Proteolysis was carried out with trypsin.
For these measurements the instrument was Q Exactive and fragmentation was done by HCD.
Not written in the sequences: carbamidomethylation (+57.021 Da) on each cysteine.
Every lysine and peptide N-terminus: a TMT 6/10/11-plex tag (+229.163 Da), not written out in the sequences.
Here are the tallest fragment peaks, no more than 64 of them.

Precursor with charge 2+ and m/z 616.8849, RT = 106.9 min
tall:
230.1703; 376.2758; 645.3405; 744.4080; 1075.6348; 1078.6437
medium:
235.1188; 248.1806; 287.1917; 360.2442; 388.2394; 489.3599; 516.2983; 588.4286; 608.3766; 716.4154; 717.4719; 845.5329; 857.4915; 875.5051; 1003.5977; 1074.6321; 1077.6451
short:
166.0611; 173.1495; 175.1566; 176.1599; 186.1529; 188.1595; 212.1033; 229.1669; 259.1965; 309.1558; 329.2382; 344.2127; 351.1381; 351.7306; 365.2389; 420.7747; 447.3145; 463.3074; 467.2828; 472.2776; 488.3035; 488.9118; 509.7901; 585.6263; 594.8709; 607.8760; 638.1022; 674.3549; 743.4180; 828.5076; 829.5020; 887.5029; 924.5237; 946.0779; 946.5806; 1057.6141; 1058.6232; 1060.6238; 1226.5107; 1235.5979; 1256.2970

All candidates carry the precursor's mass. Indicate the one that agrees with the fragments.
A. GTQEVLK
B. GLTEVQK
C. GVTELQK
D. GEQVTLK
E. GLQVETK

Select A (GTQEVLK).

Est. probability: 0.99
Explained peaks: 376.2758 y1 +K, 489.3599 y2 +L, 588.4286 y3 +V, 717.4719 y4 +E, 845.5329 y5 +Q, 946.5806 y6 +T, 287.1917 b1 +G, 388.2394 b2 +T, 516.2983 b3 +Q, 645.3405 b4 +E, 744.4080 b5 +V, 857.4915 b6 +L, 828.5076 y5-NH3, 259.1965 a1, 360.2442 a2, 488.3035 a3, 716.4154 a5, 829.5020 a6, 607.8760 parent-H2O^2, 608.3766 parent-NH3^2, 230.1703 whole tag